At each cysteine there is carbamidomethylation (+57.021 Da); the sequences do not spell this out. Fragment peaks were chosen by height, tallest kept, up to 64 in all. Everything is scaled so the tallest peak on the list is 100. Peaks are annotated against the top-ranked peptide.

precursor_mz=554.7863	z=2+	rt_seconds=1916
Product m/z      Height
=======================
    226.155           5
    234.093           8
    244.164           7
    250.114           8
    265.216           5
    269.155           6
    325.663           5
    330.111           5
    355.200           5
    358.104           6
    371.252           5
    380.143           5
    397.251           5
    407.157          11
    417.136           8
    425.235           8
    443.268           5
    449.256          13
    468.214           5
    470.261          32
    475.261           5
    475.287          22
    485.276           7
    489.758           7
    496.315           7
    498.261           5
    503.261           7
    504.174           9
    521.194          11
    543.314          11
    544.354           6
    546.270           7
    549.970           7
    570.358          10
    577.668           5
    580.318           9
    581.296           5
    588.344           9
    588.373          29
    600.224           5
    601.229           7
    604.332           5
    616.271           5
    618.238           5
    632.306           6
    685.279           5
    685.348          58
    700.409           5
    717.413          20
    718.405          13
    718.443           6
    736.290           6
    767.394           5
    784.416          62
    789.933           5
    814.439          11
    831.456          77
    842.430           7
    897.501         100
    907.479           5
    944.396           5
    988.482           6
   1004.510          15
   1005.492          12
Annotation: 475.29 [y4], 588.37 [y5 +I], 717.41 [y6 +E], 831.46 [y7 +N], 521.19 [b4], 570.36 [y5-H2O], 504.17 [b4-NH3], 616.27 [b5-H2O], 546.27 [precursor-NH3++], 407.16 [int(YNE)]
Assignment: NYNEISQLK
Confidence: 99%
Explained intensity: 26% | Backbone bonds with an ion: 4 of 8 | Protein: Outer membrane receptor proteins, mostly Fe transport (SAMN05444388_101457, A0A1M5GKQ4) | Location: 201-209 | Taxon: Flavobacterium johnsoniae | Order not shown by the fragments: N1-Y2, S6-K9

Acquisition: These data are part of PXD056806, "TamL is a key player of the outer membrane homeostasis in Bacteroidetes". Species sampled: Flavobacterium johnsoniae. Recorded for this sample: medium: CYE medium. Digestion of the proteins employed trypsin. The data come from timsTOF Pro.